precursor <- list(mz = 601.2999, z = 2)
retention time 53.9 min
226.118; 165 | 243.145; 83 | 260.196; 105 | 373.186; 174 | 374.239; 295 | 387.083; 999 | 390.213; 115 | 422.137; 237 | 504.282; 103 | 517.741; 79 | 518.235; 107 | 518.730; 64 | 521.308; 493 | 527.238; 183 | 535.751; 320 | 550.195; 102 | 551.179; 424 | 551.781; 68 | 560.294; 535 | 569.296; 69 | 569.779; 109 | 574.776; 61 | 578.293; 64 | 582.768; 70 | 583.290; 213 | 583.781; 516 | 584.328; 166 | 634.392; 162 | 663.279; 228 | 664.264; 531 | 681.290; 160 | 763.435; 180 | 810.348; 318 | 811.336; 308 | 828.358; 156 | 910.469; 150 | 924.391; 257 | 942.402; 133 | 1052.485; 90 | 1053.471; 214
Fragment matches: y2 +KI (260.196), y3 +N (374.239), y4 +F (521.308), y5 +L (634.392), y6 +E (763.435), y7 +M(+15.99) (910.469), b5 (681.290), b6 +F (828.358), b7 +N (942.402), b8++ +K (535.751), y4-NH3 (504.282), b3-NH3 (422.137), b4-H2O (550.195), b4-NH3 (551.179), b5-H2O (663.279), b5-NH3 (664.264), b6-H2O (810.348), b6-NH3 (811.336), b7-H2O (924.391), b8-H2O (1052.485), b8-NH3 (1053.471), b8-NH3++ (527.238), prec-CH4SO++ (569.296), int NK (243.145), int FNK (390.213)
Match: QYM(+15.99)ELFNKI
Confidence: near certain, 99%
Mods: oxidation on M3 | Theoretical neutral mass: 1200.5849 Da | Error: +0.3 ppm | Matched intensity: 61% | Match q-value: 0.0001 | Protein's organism: Homo sapiens

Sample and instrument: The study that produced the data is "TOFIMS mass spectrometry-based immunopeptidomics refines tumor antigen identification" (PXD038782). Organism: Homo sapiens. The study implements ion mobility timsTOF mass spectrometry for immunopeptidomics of HLA-presented peptides and compares it with orbitrap-based immunopeptidomics on benign and malignant primary samples of solid tissue and hematological origin. Benign tissue immunopeptidomes were used to build reference databases and to identify tumor antigens. The sample: extract: HLA ligand immunoaffinity purification; method: Orbitrap Fusion Lumos DDA. Which protease was used? None; the peptides were measured undigested. Peptides were fragmented with CID.